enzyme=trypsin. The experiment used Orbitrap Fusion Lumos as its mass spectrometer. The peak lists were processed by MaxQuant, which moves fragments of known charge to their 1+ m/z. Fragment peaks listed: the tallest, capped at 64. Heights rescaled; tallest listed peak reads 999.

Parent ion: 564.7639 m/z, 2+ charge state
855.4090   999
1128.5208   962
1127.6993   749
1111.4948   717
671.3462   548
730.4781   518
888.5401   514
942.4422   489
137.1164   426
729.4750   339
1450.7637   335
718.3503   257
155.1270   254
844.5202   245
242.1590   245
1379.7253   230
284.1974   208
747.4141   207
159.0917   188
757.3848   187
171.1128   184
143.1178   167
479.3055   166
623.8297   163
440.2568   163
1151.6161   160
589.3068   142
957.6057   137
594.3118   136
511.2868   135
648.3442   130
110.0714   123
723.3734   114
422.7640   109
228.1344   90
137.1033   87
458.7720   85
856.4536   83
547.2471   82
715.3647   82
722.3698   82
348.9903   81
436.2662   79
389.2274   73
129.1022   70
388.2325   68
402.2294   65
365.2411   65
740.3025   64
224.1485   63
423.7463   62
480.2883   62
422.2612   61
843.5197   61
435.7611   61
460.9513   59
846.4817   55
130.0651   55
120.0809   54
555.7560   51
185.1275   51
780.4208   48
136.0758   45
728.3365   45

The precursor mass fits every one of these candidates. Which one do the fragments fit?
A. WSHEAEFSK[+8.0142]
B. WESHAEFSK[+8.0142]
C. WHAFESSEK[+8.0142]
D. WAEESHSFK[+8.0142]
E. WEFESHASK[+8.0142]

Answer: A

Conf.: confident, 99%
Identified fragments: 155.1270 y1, 242.1590 y2, 389.2274 y3, 589.3068 y5, 718.3503 y6, 855.4090 y7, 942.4422 y8, 740.3025 b6, 137.1164 y1-H2O, 224.1485 y2-H2O, 555.7560 p-H2O++, 1128.5208 p, 110.0714 imm H, 120.0809 imm F, 159.0917 imm W